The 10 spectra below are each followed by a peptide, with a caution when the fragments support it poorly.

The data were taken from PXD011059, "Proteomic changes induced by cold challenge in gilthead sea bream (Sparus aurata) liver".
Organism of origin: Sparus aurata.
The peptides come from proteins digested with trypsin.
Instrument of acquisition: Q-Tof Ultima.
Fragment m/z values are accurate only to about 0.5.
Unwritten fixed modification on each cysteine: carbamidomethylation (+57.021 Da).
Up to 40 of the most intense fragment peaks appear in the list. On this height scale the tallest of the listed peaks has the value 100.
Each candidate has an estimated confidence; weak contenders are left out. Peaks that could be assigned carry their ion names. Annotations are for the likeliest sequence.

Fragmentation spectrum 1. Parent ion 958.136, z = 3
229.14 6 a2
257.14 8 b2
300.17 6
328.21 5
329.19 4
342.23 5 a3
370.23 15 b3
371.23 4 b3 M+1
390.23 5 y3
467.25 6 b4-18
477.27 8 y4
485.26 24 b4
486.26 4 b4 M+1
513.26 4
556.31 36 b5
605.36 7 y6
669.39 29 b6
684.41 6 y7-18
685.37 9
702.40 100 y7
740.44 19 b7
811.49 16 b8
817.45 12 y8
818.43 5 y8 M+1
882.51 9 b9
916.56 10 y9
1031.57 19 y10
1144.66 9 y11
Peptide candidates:
  [Formyl]-EVIDAIAAAISGTAGCSLLDVDPGASTNR (prob. 0.90)

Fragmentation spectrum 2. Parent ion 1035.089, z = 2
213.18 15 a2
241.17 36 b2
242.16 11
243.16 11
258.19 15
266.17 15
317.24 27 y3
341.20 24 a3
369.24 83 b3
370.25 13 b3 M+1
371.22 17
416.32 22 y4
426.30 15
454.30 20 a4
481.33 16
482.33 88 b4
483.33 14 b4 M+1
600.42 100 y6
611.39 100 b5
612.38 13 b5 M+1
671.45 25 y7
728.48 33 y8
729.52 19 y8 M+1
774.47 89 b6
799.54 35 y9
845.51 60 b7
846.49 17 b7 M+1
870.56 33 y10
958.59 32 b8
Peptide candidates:
  [Formyl]-LVQIEYALAAVAAGAPSVGIK (prob. 0.90)

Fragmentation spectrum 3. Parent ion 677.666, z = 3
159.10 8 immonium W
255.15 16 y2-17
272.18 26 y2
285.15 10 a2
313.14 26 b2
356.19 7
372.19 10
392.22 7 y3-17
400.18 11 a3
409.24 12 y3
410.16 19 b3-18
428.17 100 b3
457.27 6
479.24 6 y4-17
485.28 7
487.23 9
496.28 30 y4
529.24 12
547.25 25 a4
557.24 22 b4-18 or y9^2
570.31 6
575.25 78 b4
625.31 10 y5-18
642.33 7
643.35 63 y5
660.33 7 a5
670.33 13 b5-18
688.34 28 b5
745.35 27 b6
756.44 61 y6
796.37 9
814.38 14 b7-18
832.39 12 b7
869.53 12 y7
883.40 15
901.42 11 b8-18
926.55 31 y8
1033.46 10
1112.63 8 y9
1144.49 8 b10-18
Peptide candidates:
  [Formyl]-FHDFLGSSWGILFSHPR (prob. 0.85)

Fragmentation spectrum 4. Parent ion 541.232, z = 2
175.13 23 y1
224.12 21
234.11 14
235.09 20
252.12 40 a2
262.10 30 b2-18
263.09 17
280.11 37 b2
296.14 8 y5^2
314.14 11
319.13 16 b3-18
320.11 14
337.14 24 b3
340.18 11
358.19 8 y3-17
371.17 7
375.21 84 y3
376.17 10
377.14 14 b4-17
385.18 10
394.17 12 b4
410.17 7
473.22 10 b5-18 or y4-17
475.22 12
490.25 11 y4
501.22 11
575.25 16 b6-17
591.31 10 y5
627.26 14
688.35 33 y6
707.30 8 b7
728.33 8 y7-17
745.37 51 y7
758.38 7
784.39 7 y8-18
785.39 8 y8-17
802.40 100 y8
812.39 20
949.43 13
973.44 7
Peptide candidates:
  [Formyl]-NHGGPTDAER (prob. 0.85)

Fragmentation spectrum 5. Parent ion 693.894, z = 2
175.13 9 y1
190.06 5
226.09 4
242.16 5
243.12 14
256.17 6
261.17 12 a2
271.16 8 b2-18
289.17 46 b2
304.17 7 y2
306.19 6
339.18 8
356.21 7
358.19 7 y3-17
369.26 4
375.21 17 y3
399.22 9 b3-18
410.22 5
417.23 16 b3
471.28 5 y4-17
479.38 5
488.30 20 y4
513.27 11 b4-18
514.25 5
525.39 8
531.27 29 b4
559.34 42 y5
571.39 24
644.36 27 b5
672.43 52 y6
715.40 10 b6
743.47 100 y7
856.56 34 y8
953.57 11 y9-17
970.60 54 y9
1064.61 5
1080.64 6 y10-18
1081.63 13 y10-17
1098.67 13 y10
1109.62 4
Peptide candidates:
  [Formyl]-FLQNLALALAER (prob. 0.60)

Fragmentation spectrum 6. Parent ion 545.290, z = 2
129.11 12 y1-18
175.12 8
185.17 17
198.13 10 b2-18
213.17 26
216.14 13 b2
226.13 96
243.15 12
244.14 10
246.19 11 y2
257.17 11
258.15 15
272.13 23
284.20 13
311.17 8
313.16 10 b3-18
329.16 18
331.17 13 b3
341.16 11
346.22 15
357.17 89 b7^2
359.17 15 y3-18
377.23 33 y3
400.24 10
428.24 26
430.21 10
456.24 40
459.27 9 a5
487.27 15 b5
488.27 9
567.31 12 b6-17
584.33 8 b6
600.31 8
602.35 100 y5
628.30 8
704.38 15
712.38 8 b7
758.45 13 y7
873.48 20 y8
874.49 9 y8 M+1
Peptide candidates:
  SKDGVPQMVK via the M+1 peak (prob. 0.99)

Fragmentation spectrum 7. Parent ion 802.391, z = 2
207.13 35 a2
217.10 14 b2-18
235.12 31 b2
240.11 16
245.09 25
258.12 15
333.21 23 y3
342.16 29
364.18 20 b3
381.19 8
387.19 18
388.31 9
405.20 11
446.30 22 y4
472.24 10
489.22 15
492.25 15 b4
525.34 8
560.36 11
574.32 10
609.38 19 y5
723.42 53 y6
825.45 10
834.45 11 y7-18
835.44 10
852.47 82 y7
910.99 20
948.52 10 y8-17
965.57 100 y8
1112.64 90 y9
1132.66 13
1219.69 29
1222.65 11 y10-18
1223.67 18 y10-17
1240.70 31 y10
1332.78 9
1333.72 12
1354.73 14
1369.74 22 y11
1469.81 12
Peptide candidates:
  SFEQFLENYLT[Formyl]GK (prob. 0.90)

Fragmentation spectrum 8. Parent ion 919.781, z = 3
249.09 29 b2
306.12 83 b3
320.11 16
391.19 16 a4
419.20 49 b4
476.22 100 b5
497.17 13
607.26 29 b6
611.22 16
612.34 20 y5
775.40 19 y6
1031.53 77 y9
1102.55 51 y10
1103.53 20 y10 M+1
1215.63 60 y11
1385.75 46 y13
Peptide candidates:
  [Dimethyl]-GYGLGMMVEVFCGILAGAQYSNHVR (prob. 0.40)

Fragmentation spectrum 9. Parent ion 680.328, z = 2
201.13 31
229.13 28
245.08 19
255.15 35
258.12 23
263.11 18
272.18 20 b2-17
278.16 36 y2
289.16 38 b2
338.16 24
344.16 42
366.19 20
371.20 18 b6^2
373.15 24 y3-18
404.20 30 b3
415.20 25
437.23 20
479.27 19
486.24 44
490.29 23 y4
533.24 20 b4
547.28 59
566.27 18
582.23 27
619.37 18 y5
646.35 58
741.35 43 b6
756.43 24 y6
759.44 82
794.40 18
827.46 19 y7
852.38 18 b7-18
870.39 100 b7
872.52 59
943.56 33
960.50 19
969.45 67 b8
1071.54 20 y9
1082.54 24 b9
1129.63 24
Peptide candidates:
  [Formyl]-LFDEAHEVIMK (prob. 0.85)

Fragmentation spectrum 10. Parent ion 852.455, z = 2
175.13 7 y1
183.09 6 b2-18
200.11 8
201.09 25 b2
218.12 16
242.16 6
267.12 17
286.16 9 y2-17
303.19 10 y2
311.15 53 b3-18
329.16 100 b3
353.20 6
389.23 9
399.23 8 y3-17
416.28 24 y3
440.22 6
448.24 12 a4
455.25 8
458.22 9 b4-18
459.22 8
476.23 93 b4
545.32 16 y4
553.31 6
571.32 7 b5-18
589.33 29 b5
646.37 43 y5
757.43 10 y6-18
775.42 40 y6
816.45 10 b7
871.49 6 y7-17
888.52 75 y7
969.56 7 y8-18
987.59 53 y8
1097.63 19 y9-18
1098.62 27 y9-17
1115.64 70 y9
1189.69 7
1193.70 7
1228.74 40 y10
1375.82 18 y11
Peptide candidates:
  [Formyl]-TAQFIQVIETELQR (prob. 0.75)
  T[Formyl]AQFIQVIETELQR (prob. 0.05)